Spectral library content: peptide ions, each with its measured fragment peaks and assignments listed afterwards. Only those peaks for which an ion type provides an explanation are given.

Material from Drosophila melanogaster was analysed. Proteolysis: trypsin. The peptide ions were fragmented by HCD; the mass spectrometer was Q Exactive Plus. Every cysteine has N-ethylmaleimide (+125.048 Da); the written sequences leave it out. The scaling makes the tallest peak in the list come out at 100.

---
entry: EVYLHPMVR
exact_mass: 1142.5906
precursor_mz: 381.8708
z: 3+
mz: [84.0451, 86.0971, 102.0553, 110.0717, 136.0758, 175.1190, 201.1234, 211.1078, 223.1554, 229.1183, 249.1599, 251.1504, 251.6440, 274.1871, 277.1548, 305.8336, 320.1735, 376.7156, 405.2277, 414.2137, 458.2470, 502.2808, 639.3400]
intensity: [14, 33, 6, 54, 76, 13, 16, 9, 8, 2, 18, 31, 18, 4, 4, 9, 62, 23, 5, 21, 28, 100, 22]
ion: ["imm(E-H2O)", "imm(L/I)", "a1+", "imm(H)", "imm(Y)", "y1+", "a2+", "b2-H2O+", "int LH-CO", "b2+", "int YL-CO", "int LH", "y4++", "y2+", "int YL", "y7+++", "y5++", "y6++", "y3+", "int YLH", "y7++", "y4+", "y5+"]
Estimated probability: 99%